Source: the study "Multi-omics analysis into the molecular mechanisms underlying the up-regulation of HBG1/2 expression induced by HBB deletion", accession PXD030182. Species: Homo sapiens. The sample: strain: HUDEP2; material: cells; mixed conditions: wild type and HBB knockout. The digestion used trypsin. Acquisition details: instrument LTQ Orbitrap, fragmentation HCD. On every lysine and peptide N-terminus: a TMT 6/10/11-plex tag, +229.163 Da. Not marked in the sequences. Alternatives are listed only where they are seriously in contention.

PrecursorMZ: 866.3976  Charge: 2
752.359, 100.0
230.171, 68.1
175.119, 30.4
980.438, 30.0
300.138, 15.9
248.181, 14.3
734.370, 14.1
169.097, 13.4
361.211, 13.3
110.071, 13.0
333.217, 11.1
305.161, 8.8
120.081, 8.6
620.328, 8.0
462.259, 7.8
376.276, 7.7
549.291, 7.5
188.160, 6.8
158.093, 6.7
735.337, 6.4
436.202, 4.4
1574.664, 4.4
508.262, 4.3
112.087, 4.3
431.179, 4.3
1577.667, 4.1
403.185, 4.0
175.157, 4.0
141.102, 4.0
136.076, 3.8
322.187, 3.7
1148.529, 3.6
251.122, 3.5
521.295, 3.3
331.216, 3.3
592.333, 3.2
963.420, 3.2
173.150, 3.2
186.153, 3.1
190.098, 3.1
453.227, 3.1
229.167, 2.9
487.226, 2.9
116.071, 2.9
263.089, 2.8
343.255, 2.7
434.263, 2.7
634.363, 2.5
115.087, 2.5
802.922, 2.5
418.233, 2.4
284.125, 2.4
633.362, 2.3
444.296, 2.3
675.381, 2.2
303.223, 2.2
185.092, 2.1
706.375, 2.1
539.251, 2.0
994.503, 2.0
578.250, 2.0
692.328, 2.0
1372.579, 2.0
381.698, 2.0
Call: MTSANMDPAMMFR (confidence 99%)
Chemical formula: C69[13C]4H119N18[15N]O21S4
Calculated mass: 1730.7815 Da
Mass error: -0.5 ppm
Intensity explained: 76%
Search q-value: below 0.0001
From protein: Rap guanine nucleotide exchange factor 6 (RAPGEF6, Q8TEU7)
Protein positions: 1053-1065
Species: Homo sapiens
Neutral mass: 1730.781 Da
Stretches of unproven order: M6-D7, P8-A9
Fragment matches:
752.359, 100.0 "y6"
230.171, 68.1 "intact tag"
175.119, 30.4 "y1"
980.438, 30.0 "b7"
300.138, 15.9 "internal PAM"
248.181, 14.3 "none"
734.370, 14.1 "b5"
169.097, 13.4 "internal PA"
361.211, 13.3 "b1"
110.071, 13.0 "none"
333.217, 11.1 "a1"
305.161, 8.8 "y2-NH3"
120.081, 8.6 "imm F"
620.328, 8.0 "b4"
462.259, 7.8 "b2"
376.276, 7.7 "none"
549.291, 7.5 "b3"
188.160, 6.8 "none"
158.093, 6.7 "y1-NH3"
735.337, 6.4 "y6-NH3"
436.202, 4.4 "y3-NH3"
1574.664, 4.4 "none"
508.262, 4.3 "none"
112.087, 4.3 "imm R-NH3"
431.179, 4.3 "internal PAMM"
1577.667, 4.1 "none"
403.185, 4.0 "none"
175.157, 4.0 "none"
141.102, 4.0 "internal PA-CO"
136.076, 3.8 "none"
322.187, 3.7 "y2"
1148.529, 3.6 "b9"
251.122, 3.5 "none"
521.295, 3.3 "a3"
331.216, 3.3 "none"
592.333, 3.2 "a4"
963.420, 3.2 "b7-NH3"
173.150, 3.2 "none"
186.153, 3.1 "none"
190.098, 3.1 "none"
453.227, 3.1 "y3"
229.167, 2.9 "none"
487.226, 2.9 "none"
116.071, 2.9 "none"
263.089, 2.8 "internal MM"
343.255, 2.7 "none"
434.263, 2.7 "a2"
634.363, 2.5 "none"
115.087, 2.5 "none"
802.922, 2.5 "none"
418.233, 2.4 "none"
284.125, 2.4 "internal DPA"
633.362, 2.3 "none"
444.296, 2.3 "none"
675.381, 2.2 "none"
303.223, 2.2 "none"
185.092, 2.1 "none"
706.375, 2.1 "a5"
539.251, 2.0 "none"
994.503, 2.0 "none"
578.250, 2.0 "internal PAMMF"
692.328, 2.0 "none"
1372.579, 2.0 "none"
381.698, 2.0 "none"